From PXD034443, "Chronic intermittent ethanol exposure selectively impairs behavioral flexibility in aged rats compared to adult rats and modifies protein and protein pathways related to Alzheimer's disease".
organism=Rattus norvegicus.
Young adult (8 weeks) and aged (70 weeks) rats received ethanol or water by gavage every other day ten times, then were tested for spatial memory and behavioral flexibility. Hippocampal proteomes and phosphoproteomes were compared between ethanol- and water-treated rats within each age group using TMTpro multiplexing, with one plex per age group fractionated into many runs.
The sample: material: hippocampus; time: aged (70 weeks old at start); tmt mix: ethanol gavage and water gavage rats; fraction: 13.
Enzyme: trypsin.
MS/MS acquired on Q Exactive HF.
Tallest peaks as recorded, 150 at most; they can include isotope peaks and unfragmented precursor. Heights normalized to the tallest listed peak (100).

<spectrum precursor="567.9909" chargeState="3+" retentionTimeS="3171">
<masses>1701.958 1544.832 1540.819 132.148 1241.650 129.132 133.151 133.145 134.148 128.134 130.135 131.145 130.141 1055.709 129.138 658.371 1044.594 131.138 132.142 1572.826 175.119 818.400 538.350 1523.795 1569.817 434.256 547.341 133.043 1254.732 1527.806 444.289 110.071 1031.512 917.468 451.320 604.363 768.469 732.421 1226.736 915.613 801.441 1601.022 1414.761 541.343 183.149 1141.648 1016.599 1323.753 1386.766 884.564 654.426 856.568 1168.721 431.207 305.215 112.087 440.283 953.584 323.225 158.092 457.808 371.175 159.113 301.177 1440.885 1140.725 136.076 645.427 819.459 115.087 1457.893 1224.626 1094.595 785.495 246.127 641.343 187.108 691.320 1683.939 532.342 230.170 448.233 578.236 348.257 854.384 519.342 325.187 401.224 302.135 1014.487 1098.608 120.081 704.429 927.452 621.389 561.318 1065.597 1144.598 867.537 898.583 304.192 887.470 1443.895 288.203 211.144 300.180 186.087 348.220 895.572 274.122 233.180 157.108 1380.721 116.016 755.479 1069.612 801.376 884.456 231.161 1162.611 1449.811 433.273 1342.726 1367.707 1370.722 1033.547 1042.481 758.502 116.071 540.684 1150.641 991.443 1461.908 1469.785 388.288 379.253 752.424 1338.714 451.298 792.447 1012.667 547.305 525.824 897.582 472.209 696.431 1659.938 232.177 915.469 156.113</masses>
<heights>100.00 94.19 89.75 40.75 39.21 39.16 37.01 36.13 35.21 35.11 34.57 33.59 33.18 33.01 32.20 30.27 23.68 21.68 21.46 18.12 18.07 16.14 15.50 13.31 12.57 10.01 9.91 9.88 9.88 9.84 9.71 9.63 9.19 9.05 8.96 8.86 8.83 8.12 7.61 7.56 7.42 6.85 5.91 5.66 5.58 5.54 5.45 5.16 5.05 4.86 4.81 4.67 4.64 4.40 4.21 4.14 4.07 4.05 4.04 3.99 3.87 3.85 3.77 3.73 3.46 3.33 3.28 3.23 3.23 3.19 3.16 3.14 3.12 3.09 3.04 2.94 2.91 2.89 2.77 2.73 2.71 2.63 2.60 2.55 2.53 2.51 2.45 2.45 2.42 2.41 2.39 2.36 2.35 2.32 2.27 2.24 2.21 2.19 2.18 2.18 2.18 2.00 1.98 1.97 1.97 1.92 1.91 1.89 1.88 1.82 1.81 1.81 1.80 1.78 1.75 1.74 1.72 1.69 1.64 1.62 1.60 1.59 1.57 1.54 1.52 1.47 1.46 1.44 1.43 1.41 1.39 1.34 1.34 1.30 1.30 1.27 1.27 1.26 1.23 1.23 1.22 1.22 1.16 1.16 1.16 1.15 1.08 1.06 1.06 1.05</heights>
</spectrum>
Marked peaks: 175.119 -> y1 +R, 288.203 -> y2 +L, 448.233 -> y3 +C(cam), 561.318 -> y4 +I, 658.371 -> y5 +P, 818.400 -> y6 +C(cam), 917.468 -> y7 +V, 1031.512 -> y8 +N, 1144.598 -> y9 +L, 1241.650 -> y10 +P, 231.161 -> b1^2+ +(tmtpro)-R, 785.495 -> b4 +PLN, 884.564 -> b5 +V, 1044.594 -> b6 +C(cam), 1141.648 -> b7 +P, 1254.732 -> b8 +I, 1414.761 -> b9 +C(cam), 157.108 -> y1-H2O, 158.092 -> y1-NH3, 431.207 -> y3-NH3, 641.343 -> y5-NH3, 801.376 -> y6-NH3, 1014.487 -> y8-NH3, 1224.626 -> y10-NH3, 541.343 -> b2-NH3, 654.426 -> b3-NH3, 768.469 -> b4-NH3, 867.537 -> b5-NH3, 856.568 -> a5, 1016.599 -> a6, 1226.736 -> a8, 1386.766 -> a9, 1701.958 -> p, 325.187 -> PLN internal, 371.175 -> C(cam)PI internal, 112.087 -> immonium R-NH3, 133.043 -> immonium C(cam), 305.215 -> tag ion, 128.134 -> reporter, 129.132 -> reporter, 129.138 -> reporter, 130.135 -> reporter, 130.141 -> reporter, 131.138 -> reporter, 131.145 -> reporter, 132.142 -> reporter, 132.148 -> reporter, 133.145 -> reporter, 133.151 -> reporter, 134.148 -> reporter
Suggested sequence: (tmtpro)-RPLNVC(cam)PIC(cam)LR
Confidence: 99%
Could also be: none found
Modifications: a TMTpro tag on the N-terminus, carbamidomethylation on C6 and carbamidomethylation on C9 | Share of listed intensity explained: 58% | Protein: Archaemetzincin-2 (Amz2, Q400C7) | Precursor neutral mass: 1700.951 Da | Stretches of unproven order: none